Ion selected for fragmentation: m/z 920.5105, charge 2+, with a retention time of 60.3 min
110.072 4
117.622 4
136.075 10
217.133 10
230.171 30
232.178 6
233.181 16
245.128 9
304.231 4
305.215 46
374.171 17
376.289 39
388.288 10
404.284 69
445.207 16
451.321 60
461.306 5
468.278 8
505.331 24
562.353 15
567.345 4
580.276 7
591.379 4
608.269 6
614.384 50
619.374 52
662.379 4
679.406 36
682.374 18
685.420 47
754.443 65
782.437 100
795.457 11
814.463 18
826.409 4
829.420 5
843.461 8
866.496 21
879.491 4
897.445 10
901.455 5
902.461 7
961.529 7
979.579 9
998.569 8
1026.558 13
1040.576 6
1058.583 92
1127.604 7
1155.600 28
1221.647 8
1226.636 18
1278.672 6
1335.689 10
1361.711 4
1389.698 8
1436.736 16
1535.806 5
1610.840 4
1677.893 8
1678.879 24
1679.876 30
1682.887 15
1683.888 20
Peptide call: (+304.21)-VTGGYPFEAYK(+304.21) [99%]
PTMs: a TMTpro tag on the N-terminus and a TMTpro tag on K11
Molecular formula: C75[13C]14H132N14[15N]4O23
Intensity explained: 72%
Bonds covered: 10 of 10
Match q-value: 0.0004
Ions assigned:
imm Y 136.075
int(PF-CO) 217.133
int(PF) 245.128
tag ion 305.215
int(PFE) 374.171
a1+ 376.289
b1+ 404.284
int(PFEA) 445.207
y1+ 451.321
b2+ 505.331
b3+ 562.353
a4+ 591.379
int(PFEAY) 608.269
y2+ 614.384
b4+ 619.374
y3+ 685.420
a5+ 754.443
b5+ 782.437
y4+ 814.463
b6+ 879.491
y5+ 961.529
a7+ 998.569
b7+ 1026.558
y6-H2O+ 1040.576
y6+ 1058.583
a8+ 1127.604
b8+ 1155.600
y7+ 1221.647
b9+ 1226.636
y8+ 1278.672
y9+ 1335.689
a10+ 1361.711
b10+ 1389.698
y10+ 1436.736

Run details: This one is from Homo sapiens. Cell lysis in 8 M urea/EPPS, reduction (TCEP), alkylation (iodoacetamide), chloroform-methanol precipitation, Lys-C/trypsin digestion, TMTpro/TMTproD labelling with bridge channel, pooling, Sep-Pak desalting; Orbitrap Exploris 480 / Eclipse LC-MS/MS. Sample details: material: cells. Proteolysis was carried out with trypsin. Fragmented using HCD.